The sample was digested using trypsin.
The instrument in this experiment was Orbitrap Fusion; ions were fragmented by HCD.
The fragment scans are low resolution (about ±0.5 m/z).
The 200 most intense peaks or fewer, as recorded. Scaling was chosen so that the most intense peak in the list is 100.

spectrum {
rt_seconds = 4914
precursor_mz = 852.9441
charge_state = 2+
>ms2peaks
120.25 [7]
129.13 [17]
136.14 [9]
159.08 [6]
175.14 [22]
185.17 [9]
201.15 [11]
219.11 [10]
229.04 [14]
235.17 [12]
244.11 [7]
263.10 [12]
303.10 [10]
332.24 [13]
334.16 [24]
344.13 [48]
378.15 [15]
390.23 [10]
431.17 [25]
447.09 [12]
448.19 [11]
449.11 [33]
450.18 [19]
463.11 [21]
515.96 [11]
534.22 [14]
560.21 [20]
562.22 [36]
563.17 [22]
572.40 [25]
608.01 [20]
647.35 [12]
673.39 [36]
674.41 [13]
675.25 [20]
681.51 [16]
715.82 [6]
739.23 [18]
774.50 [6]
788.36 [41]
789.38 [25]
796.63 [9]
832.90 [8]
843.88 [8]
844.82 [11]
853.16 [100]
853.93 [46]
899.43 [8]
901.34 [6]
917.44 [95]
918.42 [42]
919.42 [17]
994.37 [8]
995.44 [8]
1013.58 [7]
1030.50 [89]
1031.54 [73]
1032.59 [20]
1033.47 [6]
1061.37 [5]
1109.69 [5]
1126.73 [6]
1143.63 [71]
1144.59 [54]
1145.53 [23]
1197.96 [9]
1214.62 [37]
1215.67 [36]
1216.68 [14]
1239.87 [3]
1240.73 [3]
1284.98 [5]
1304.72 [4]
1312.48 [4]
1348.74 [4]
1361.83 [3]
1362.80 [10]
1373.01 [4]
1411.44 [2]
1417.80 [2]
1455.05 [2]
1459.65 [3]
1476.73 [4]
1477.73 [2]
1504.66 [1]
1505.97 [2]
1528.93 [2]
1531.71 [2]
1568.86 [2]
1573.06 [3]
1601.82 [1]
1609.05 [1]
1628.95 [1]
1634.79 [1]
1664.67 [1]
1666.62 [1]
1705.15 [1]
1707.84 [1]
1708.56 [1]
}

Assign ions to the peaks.
- y1 +R, 175.14
- y2 +Q, 303.10
- y3 +K, 431.17
- y4 +E, 560.21
- y5 +L, 673.39
- y7 +ED, 917.44
- y8 +L, 1030.50
- y8(2+), 515.96
- y9 +L, 1143.63
- y9(2+), 572.40
- y10 +A, 1214.62
- y10(2+), 608.01
- y11 +F, 1361.83
- y11(2+), 681.51
- y12 +D, 1476.73
- y13(2+) +D, 796.63
- b2 +LD, 229.04
- b3 +D, 344.13
- b5 +FA, 562.22
- b6 +L, 675.25
- y8-17, 1013.58
- y12-17, 1459.65
- a2, 201.15
- a4, 463.11
- a5, 534.22
- a6, 647.35
- y6 or b7, 788.36
- parent-18(2+), 843.88
- Imm-F, 120.25
- y5 M+1, 674.41
- y7 M+1, 918.42
- y8 M+1, 1031.54
- y9 M+1, 1144.59
- y12 M+1, 1477.73

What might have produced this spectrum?
LDDFALLEDLEKQR
Chance of being right: 99%